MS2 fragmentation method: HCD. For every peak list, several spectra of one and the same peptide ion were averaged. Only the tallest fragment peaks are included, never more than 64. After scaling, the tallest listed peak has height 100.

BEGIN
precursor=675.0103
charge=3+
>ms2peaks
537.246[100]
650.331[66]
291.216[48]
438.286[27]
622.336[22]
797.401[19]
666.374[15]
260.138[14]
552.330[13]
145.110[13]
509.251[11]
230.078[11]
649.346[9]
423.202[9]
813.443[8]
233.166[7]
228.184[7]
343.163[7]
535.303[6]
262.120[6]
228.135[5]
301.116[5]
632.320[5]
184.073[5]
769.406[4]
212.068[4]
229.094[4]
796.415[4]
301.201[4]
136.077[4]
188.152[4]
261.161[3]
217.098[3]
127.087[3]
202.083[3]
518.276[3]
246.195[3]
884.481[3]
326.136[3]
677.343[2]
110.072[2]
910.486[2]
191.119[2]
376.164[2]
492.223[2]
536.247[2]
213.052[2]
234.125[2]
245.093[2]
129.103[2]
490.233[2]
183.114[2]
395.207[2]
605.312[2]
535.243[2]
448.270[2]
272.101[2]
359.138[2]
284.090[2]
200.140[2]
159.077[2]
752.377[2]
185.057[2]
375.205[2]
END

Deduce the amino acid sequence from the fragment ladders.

The precursor at m/z 675.0103, charge 3+, has a neutral mass of 2022.009 Da.

y series, read from the C-terminus, starting from water plus a proton (19.018):
y1 291.216: +272.198 = K(+144.10)
y2 438.286: +147.070 = F
y3 552.330: +114.044 = N
y4 666.374: +114.044 = N
y5 813.443: +147.069 = F
y6 884.481: +71.038 = A
Beyond the last y ion, up to the whole peptide (MH+): 1138.54 = a stretch that the mass alone does not identify

b ions, from the N-terminus, starting at a proton (1.007):
b1 260.138: +259.131 = D with the terminal +144.10
b2 423.202: +163.064 = Y
b3 537.246: +114.044 = N
b4 650.331: +113.085 = L/I
b5 797.401: +147.070 = F
b6 910.486: +113.085 = L/I

Given the precursor mass, the b ion at 910.486 and the y ion at 884.481 break bonds that are 229.06 apart: a gap that could be D + N

The steps fix [iTRAQ4plex]-DYNLFL[229.06 Da]AFNNFK[iTRAQ4plex], where a mass stands for residues that they leave open. I and L are not distinguished.

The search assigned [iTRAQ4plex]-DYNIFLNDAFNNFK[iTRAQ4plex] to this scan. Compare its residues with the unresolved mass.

229.06: ND, 229.070 by calculation
Calculated mass 2022.009 Da; observed 2022.009 Da.

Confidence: near certain
Peak annotations:
136.077	Imm-Y
145.110	cleaved tag
200.140	NI-CO internal
202.083	ND-CO internal
228.135	NI internal
229.094	NN internal
230.078	ND internal
233.166	IF-CO internal
234.125	FN-CO internal
260.138	b1
261.161	IF internal
262.120	FN internal
291.216	y1
301.116	NDA internal
343.163	LND internal
375.205	NIF internal
376.164	FNN internal
395.207	a2
423.202	b2
438.286	y2
490.233	FLND internal
509.251	a3
535.303	y3-NH3
537.246	b3
552.330	y3
605.312	y9-NH3²⁺
622.336	a4
632.320	b4-H2O
649.346	y4-NH3
650.331	b4
666.374	y4
769.406	a5
796.415	y5-NH3
797.401	b5
813.443	y5
884.481	y6
910.486	b6